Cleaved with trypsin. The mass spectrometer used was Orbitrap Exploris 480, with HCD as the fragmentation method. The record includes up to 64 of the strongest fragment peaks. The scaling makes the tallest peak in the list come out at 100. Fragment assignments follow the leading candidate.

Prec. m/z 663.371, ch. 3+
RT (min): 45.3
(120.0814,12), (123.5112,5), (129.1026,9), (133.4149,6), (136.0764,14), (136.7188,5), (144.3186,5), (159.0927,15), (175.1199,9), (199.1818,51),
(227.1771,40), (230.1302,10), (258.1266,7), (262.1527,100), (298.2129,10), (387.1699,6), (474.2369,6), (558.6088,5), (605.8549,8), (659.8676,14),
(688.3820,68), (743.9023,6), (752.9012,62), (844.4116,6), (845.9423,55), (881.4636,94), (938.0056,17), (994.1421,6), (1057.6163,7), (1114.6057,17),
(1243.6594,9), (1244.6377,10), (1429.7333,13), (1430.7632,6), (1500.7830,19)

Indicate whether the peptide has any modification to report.
Nope.

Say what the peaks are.
175.12 -> y1 +R, 262.15 -> y2 +S, 474.24 -> y4 +PD, 659.87 -> y11^2, 688.38 -> y12^2 +G, 752.90 -> y13^2 +E, 845.94 -> y14^2 +W, 881.46 -> y15^2 +A, 938.01 -> y16^2 +L, 227.18 -> b2 +IL, 298.21 -> b3 +A, 743.90 -> y13-H2O^2, 199.18 -> a2, 230.13 -> int. AW-CO, 258.13 -> int. AW, 387.17 -> int. AWE, 120.08 -> imm F, 159.09 -> imm W

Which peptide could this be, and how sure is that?
ILAWEGPFVFVRVPDSR
How sure: 99%

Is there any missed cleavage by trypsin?
The chain stayed uncut after R12, which makes 1.